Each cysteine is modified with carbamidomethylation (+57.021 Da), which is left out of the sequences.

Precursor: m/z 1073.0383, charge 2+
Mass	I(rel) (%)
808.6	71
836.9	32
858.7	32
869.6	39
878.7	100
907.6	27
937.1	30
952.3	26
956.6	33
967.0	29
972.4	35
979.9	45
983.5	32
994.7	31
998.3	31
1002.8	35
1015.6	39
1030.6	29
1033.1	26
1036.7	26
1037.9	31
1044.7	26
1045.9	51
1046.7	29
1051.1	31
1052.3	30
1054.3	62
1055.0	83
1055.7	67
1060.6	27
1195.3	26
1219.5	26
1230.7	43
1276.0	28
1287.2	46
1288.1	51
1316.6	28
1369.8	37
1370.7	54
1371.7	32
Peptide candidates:
1. NPSADM[Oxidation]LLQESELNVDLIK 60%
Peak annotations: {"b8": 858.7, "y9": 1030.6, "y11": 1288.1}

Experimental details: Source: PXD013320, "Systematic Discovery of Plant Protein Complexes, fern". The sample material stems from Ceratopteris richardii. Peptides were generated by digestion with trypsin. Data were collected on Orbitrap Fusion. Fragments were measured at unit resolution, so match them within 0.5 m/z.